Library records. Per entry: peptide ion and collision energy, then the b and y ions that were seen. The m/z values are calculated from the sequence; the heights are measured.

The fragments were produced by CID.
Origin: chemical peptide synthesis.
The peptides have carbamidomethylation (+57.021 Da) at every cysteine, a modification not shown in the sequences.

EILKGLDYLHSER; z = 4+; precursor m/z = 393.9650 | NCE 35
152.584 1 y2++
175.119 4 y1
214.450 1 y5+++
242.660 9 b4++
243.134 4 b2
264.630 10 y4++
268.805 9 y6+++
271.171 11 b5++
304.162 4 y2
356.218 1 b3
385.226 37 b7++
402.704 1 y6++
406.547 11 y10+++
444.242 403 y11+++
460.217 999 y7++
481.937 2 y12+++
484.313 1 b4
516.759 44 y8++
523.300 226 b9++
528.253 9 y4
541.334 1 b5
545.270 70 y9++
591.830 1 b10++
609.317 1 y10++
635.346 1 b11++
641.337 2 y5
654.419 1 b6
804.400 1 y6
919.427 1 y7
932.509 1 b8

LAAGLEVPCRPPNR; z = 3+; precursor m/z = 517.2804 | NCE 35
175.119 5 y1
185.128 66 b2
242.137 9 y4++
256.166 32 b3
289.162 1 y2
313.187 18 b4
320.188 1 y5++
386.215 4 y3
400.203 5 y6++
426.271 55 b5
448.730 84 y7++
483.267 13 y4
498.264 106 y8++
555.314 19 b6
562.785 251 y9++
582.813 9 b11++
619.327 52 y10++
631.340 5 b12++
639.369 3 y5
647.838 236 y11++
654.382 18 b7
683.356 999 y12++
718.875 125 y13++
751.435 1 b8

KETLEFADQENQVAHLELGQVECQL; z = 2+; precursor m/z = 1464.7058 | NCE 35
420.191 33 y3
472.277 30 b4
549.234 28 y4
601.319 120 b5
648.302 87 y5
717.331 9 b12++
748.382 137 y13++
748.388 137 b6
776.361 47 y6
802.384 18 b14++
812.412 14 y14++
819.425 206 b7
833.382 217 y7
869.433 7 y15++
870.913 23 b15++
927.455 31 b16++
934.452 999 b8
946.466 285 y8
991.976 50 b17++
997.984 9 y17++
1048.518 107 b18++
1055.497 13 y18++
1062.510 137 b9
1075.509 200 y9
1141.058 171 b20++
1164.550 67 y20++
1188.593 202 y10
1190.593 715 b21++
1191.553 362 b10
1229.071 24 y21++
1255.114 308 b22++
1285.613 21 y22++
1305.596 174 b11
1325.652 816 y11
1335.129 175 b23++
1336.137 390 y23++
1396.689 718 y12
1399.159 535 b24++
1400.658 190 y24++
1433.654 242 b12

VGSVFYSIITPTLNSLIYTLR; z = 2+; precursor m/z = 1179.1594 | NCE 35
343.198 3 b4
389.251 1 y3
490.266 8 b5
552.314 76 y4
597.348 2 y10++
645.874 4 y11++
653.329 16 b6
665.398 33 y5
696.398 5 y12++
740.361 9 b7
778.482 23 y6
809.482 4 y14++
853.445 49 b8
865.514 28 y7
966.529 46 b9
979.557 59 y8
1008.064 29 y17++
1057.598 30 y18++
1067.577 101 b10
1092.641 21 y9
1101.115 6 y19++
1129.625 6 y20++
1164.630 22 b11
1193.689 15 y10
1265.678 12 b12
1290.742 999 y11
1378.762 16 b13
1391.789 626 y12
1492.805 8 b14
1504.873 343 y13
1579.837 10 b15
1617.957 63 y14
1692.921 7 b16
1704.990 77 y15
1806.005 27 b17
1868.053 31 y16
1969.068 9 b18

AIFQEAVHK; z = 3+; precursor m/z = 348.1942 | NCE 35
147.113 4 y1
185.128 81 b2
192.124 1 y3++
227.642 6 y4++
284.172 3 y2
292.164 1 y5++
332.197 3 b3
356.193 5 y6++
383.240 5 y3
429.727 999 y7++
448.735 6 b8++
454.277 4 y4
460.255 1 b4
486.269 27 y8++
583.320 9 y5
589.298 3 b5
660.335 1 b6
711.378 1 y6
759.404 1 b7

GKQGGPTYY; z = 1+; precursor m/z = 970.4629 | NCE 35
314.182 14 b3
345.145 37 y2
371.204 19 b4
428.225 75 b5
446.192 4 y3
525.278 40 b6
543.245 180 y4
600.266 75 y5
626.326 128 b7
657.288 74 y6
785.346 180 y7
789.389 999 b8
913.441 31 y8

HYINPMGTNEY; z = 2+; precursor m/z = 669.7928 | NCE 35
301.130 42 b2
311.124 22 y2
313.158 6 b5++
407.189 22 b7++
414.214 94 b3
425.167 100 y3
457.713 31 b8++
514.735 34 b9++
526.214 54 y4
528.257 437 b4
579.256 999 b10++
583.236 169 y5
625.309 58 b5
714.276 13 y6
756.350 301 b6
811.329 354 y7
813.371 86 b7
914.419 241 b8
925.372 91 y8
1028.462 160 b9
1038.456 8 y9
1157.504 127 b10